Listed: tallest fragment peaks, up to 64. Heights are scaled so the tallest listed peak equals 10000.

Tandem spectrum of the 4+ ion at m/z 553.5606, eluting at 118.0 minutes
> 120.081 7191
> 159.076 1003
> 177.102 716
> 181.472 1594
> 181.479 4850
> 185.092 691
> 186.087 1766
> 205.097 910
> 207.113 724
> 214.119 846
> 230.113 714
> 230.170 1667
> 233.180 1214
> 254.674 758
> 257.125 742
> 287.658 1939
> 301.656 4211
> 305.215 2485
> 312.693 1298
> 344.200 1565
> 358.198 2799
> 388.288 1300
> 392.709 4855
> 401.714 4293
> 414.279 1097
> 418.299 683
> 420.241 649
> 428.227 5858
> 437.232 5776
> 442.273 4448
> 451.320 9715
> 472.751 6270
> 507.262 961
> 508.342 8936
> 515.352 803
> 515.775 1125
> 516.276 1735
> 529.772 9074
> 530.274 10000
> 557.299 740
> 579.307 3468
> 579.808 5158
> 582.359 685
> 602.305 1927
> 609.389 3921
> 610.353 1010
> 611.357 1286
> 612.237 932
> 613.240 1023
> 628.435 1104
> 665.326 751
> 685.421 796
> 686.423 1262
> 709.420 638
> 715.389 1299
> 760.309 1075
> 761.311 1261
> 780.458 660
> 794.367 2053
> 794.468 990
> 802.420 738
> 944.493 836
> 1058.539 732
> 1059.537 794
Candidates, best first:
#1 [TMTpro]-HC[Carbamidomethyl]LSAANVIFGQTGK[TMTpro] (very strong)
Modified residues: a TMTpro tag on the N-terminus, carbamidomethylation on C2 and a TMTpro tag on K15; Elemental formula: C85[13C]14H161N23[15N]4O27S; Precursor mass error: +0.3 ppm; Share of listed intensity explained: 72%; Residues the ladder does not order: I9-F10, G11-Q12
Labelled peaks:
> 120.081 7191 = imm. F
> 159.076 1003 = int SA
> 177.102 716 = int FG-CO
> 181.472 1594 = ?
> 181.479 4850 = ?
> 185.092 691 = ?
> 186.087 1766 = int AN
> 205.097 910 = int FG
> 207.113 724 = ?
> 214.119 846 = int NV
> 230.113 714 = int QT
> 230.170 1667 = ?
> 233.180 1214 = ?
> 254.674 758 = y2++
> 257.125 742 = int AAN
> 287.658 1939 = ?
> 301.656 4211 = b2++
> 305.215 2485 = whole tag
> 312.693 1298 = ?
> 344.200 1565 = ?
> 358.198 2799 = b3++
> 388.288 1300 = ?
> 392.709 4855 = b4-H2O++
> 401.714 4293 = b4++
> 414.279 1097 = a1
> 418.299 683 = ?
> 420.241 649 = ?
> 428.227 5858 = b5-H2O++
> 437.232 5776 = b5++
> 442.273 4448 = b1
> 451.320 9715 = y1
> 472.751 6270 = b6++
> 507.262 961 = ?
> 508.342 8936 = y2
> 515.352 803 = ?
> 515.775 1125 = ?
> 516.276 1735 = ?
> 529.772 9074 = b7++
> 530.274 10000 = b7++ isotope
> 557.299 740 = ?
> 579.307 3468 = b8++
> 579.808 5158 = ?
> 582.359 685 = ?
> 602.305 1927 = b2
> 609.389 3921 = y3
> 610.353 1010 = ?
> 611.357 1286 = ?
> 612.237 932 = ?
> 613.240 1023 = ?
> 628.435 1104 = ?
> 665.326 751 = ?
> 685.421 796 = ?
> 686.423 1262 = ?
> 709.420 638 = ?
> 715.389 1299 = b3
> 760.309 1075 = ?
> 761.311 1261 = ?
> 780.458 660 = ?
> 794.367 2053 = ?
> 794.468 990 = y5
> 802.420 738 = b4
> 944.493 836 = b6
> 1058.539 732 = b7
> 1059.537 794 = b7 isotope

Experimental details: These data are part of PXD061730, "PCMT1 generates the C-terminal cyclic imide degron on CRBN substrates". Organisms in this study: Homo sapiens and Mus musculus. Peptides were produced with trypsin as the protease. The instrument was Orbitrap Eclipse, and the fragmentation method was HCD.